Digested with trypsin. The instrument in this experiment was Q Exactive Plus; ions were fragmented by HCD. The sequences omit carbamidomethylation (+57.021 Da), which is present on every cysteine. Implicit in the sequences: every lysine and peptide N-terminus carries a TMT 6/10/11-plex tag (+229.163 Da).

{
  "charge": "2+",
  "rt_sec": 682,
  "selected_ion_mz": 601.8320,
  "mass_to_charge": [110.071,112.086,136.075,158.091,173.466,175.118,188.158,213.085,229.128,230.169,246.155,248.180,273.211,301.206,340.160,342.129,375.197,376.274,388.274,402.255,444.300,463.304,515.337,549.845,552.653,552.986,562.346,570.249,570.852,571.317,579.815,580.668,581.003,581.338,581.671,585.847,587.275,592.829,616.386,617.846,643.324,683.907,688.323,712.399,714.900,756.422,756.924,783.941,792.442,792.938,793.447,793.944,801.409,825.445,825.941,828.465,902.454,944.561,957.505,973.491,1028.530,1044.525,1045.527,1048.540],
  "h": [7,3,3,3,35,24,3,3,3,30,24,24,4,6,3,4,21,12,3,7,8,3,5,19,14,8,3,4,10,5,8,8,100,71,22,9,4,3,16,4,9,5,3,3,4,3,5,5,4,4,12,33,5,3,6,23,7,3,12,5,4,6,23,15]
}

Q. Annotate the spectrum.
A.
175.118 y1 +R
246.155 y2 +A
375.197 y3 +E
587.275 y5 +PD
688.323 y6 +T
801.409 y7 +I
902.454 y8 +T
301.206 b1 +A
402.255 b2 +T
515.337 b3 +I
616.386 b4 +T
828.465 b6 +PD
957.505 b7 +E
158.091 y1-NH3
229.128 y2-NH3
570.249 y5-NH3
273.211 a1
592.829 p-H2O^2
342.129 internal PDE
112.086 R-NH3 immonium
230.169 intact tag

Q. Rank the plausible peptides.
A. ATITPDEAR (prob. 99%)

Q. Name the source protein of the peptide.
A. Isocitrate dehydrogenase [NADP] (CTHT_0046180, G0S9K2, Chaetomium thermophilum), residues 143 to 151.